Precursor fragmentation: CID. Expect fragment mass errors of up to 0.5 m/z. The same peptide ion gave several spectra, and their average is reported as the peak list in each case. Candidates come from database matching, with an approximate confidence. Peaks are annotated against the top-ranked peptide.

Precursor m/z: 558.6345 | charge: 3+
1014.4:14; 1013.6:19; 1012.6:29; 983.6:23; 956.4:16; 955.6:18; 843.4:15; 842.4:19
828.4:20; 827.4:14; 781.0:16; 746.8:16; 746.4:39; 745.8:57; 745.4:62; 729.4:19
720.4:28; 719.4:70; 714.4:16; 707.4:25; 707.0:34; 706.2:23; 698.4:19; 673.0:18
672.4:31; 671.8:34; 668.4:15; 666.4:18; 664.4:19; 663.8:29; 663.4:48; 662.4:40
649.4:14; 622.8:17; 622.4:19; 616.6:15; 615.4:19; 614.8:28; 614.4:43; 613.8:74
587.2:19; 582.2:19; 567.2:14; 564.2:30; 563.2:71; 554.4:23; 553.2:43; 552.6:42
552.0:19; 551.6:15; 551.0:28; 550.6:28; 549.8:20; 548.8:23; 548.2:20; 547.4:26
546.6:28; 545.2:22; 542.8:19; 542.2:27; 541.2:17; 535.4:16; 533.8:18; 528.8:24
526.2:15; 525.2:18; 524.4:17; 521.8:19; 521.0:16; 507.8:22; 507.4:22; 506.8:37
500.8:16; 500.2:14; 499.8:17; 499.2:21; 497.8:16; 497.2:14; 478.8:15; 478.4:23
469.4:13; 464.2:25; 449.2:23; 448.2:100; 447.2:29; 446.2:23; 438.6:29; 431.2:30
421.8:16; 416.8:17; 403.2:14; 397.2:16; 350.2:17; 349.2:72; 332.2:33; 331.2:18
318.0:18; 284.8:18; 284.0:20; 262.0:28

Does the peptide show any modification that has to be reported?
Yep: oxidation on M3.

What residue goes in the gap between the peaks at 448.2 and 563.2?
Peak-to-peak difference 115.0; matches aspartate (D), residue mass 115.0.

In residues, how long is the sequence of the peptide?
16 residues long.

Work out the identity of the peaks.
349.2 = y3 +SSR | 448.2 = y4 +V | 563.2 = y5 +D | 662.4 = y6 +V | 719.4 = y7 +G | 416.8 = y8(2+) +L | 622.4 = y12(2+) | 671.8 = y13(2+) +V | 745.4 = y14(2+) +M(+15.99) | 781.0 = y15(2+) +A | 332.2 = b3 +IAM(+15.99) | 431.2 = b4 +V | 842.4 = b8 | 421.8 = b8(2+) | 955.6 = b9 +L | 478.4 = b9(2+) | 1012.6 = b10 +G | 506.8 = b10(2+) | 613.8 = b12(2+) +VD | 663.4 = b13(2+) +V | 707.0 = b14(2+) +S | 331.2 = y3-H2O | 552.6 = p-H2O(3+) | 350.2 = y3 iso1 | 449.2 = y4 iso1 | 564.2 = y5 iso1 | 720.4 = y7 iso1 | 1013.6 = b10 iso1

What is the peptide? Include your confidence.
IAM(+15.99)VKPADLGVDVSSR
Posterior probability: 99%

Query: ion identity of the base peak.
The ion observed at m/z 448.2 is y4. It represents the last 4 residues (VSSR), charge 1+.

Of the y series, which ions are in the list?
y3, y4, y5, y6, y7, y8, y12, y13, y14 and y15.

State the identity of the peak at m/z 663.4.
The annotation at m/z 663.4 is b13(2+), which stands for the first 13 residues (IAMVKPADLGVDV), charge 2+.

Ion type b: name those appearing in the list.
b3, b4, b8, b9, b10, b12, b13 and b14.